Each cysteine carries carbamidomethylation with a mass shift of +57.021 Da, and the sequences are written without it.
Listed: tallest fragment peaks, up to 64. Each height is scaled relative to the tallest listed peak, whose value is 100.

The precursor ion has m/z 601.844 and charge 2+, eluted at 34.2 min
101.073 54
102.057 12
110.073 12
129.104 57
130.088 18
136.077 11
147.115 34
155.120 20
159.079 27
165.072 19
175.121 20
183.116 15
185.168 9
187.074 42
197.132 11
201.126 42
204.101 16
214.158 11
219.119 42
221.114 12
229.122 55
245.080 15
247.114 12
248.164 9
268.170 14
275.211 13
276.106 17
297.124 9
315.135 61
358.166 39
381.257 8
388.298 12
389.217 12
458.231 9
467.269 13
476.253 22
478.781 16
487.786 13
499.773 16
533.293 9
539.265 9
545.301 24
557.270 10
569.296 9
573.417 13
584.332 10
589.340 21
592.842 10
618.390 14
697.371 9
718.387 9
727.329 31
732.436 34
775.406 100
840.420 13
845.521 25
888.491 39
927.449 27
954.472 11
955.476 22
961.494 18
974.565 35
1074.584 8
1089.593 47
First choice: IDELNTELKK (0.99)
Chemical formula: C52H91N13O19 | Monoisotopic mass: 1201.6554 Da | Cleavages seen: 8 of 9 | Protein's organism: Brochothrix thermosphacta | Measured neutral mass: 1201.673 Da | Residues the ladder does not order: T6-E7
Peak annotations:
| m/z | ion |
|---|---|
| 129.104 | y1-H2O+ |
| 229.122 | b2+ |
| 1089.593 | y9+ |
| 201.126 | a2+ |
| 358.166 | b3+ |
| 974.565 | y8+ |
| 732.436 | y6+ |
| 147.115 | y1+ |
| 845.521 | y7+ |
| 545.301 | y9++ |
| 130.088 | y1-NH3+ |
| 478.781 | y8-H2O++ |
| 618.390 | y5+ |
| 487.786 | y8++ |
| 275.211 | y2+ |
| 102.057 | imm(E) |
| 388.298 | y3+ |
| 592.842 | precursor-H2O++ |
| 458.231 | internal ELNT |
Probable co-eluting peptide: DAQIGELSGGQK, 2+, precursor 601.81. Ions: b2+ 187.074, b3+ 315.135, y4+ 389.217, y5+ 476.253, y6+ 589.340, y7+ 718.387, y8+ 775.406, y9+ 888.491

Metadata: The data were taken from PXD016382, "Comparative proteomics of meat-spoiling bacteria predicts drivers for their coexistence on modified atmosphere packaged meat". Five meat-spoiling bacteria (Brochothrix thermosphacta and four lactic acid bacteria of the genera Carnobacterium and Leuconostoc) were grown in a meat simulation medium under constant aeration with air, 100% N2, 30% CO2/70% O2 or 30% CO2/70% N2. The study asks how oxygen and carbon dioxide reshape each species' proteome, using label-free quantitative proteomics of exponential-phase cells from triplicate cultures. Sample conditions: material: bacterial cells; medium: meat simulation medium; time: exponential growth phase. Protease used: trypsin. MS/MS on Q Exactive HF-X, fragmentation by HCD.